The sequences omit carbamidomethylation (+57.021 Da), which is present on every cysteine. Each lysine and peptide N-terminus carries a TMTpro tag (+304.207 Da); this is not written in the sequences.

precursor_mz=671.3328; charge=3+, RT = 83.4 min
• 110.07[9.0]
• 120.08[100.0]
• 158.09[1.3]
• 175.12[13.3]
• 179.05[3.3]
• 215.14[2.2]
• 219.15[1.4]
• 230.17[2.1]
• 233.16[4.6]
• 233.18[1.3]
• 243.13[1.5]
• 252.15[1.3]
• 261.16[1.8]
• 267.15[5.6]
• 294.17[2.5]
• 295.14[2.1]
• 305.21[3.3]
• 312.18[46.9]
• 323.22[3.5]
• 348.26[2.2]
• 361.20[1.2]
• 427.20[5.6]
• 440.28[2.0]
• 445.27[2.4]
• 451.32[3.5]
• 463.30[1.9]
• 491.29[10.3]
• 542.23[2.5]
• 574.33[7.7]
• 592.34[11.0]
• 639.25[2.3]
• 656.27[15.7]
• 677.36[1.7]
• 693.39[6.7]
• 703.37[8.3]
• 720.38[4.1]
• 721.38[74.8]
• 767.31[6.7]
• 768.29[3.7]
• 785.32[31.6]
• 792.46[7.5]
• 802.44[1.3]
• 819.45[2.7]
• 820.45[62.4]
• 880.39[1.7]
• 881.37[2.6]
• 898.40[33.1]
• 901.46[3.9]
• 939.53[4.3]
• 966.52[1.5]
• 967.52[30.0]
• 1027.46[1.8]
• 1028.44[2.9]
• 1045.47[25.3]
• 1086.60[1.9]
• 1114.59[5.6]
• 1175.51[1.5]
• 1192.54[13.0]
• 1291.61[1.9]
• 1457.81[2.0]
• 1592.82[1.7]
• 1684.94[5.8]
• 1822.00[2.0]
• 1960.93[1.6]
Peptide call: WTEVFFLENDDHR (firm)
Formula: C86[13C]7H131N21[15N]2O27 | Calculated mass: 2010.9760 Da | Precursor mass error: +0.3 ppm | Bond coverage: 12 of 12 | Protein: Zinc finger FYVE domain-containing protein (Zfyve9, A6JYW0) | Position in protein: 1284-1296 | Species: Rattus norvegicus | Neutral mass: 2010.977 Da
Ions assigned:
mz,ion
120.08,imm(F)
721.38,b3
820.45,b4
312.18,y2
898.40,y7
785.32,y6
967.52,b5
1045.47,y8
656.27,y5
175.12,y1
1192.54,y9
592.34,b2
491.29,b1
110.07,imm(H)
703.37,b3-18
574.33,b2-18
792.46,a4
693.39,a3
767.31,y6-18
267.15,internal FF-28
1114.59,b6
427.20,y3
233.16,internal FL-28
939.53,a5
768.29,y6-17
305.21,cleaved tag
1028.44,y8-17
881.37,y7-17
294.17,y2-18
542.23,y4
639.25,y5-17
215.14,internal LE-28
295.14,internal FF
1291.61,y10
1086.60,a6
463.30,a1
261.16,internal FL
1027.46,y8-18
880.39,y7-18
1175.51,y9-17
243.13,internal LE
802.44,b4-18
158.09,y1-17

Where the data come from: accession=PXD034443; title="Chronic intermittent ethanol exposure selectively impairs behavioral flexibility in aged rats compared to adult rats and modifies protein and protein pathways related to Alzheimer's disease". Organism of origin: Rattus norvegicus. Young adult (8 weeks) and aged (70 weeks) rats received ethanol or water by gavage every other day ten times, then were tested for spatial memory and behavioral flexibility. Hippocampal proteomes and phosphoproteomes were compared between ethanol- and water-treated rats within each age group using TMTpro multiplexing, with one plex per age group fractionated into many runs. The protease here was trypsin. MS/MS acquired on Q Exactive HF.